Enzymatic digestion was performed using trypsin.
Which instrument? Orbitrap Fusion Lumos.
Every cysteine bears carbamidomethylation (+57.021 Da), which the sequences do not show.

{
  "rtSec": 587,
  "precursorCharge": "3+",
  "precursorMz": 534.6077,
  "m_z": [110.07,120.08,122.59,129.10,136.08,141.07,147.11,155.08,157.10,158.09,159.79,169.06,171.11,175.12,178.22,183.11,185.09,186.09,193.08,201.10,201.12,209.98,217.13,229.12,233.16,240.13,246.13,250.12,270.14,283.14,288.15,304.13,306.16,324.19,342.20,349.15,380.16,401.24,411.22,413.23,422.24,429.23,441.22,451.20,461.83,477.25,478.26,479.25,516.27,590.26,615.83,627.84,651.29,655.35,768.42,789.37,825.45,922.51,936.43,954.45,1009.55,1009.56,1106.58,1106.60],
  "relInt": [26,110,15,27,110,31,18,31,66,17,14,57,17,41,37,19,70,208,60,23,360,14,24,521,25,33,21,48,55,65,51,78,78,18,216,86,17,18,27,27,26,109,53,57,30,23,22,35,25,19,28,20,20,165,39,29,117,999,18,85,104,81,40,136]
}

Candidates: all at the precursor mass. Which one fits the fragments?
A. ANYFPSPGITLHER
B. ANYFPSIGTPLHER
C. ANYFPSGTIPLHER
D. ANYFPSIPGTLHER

Result: A, ANYFPSPGITLHER. Matches among the b and y ions: 10 for A, 7 for B, 7 for C and 8 for D.

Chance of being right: 0.99
Assigned peaks:
| m/z | ion |
|---|---|
| 110.07 | Imm-H |
| 120.08 | Imm-F |
| 136.08 | Imm-Y |
| 155.08 | int(PG) |
| 157.10 | int(PS-28) |
| 158.09 | a2 |
| 169.06 | b2-17 |
| 171.11 | int(GI) |
| 175.12 | y1 |
| 185.09 | int(PS) |
| 186.09 | b2 |
| 349.15 | b3 |
| 413.23 | y7^2 |
| 441.22 | y3 |
| 655.35 | y5 |
| 825.45 | y7 |
| 922.51 | y8 |
| 1009.55 | y9 |
| 1106.60 | y10 |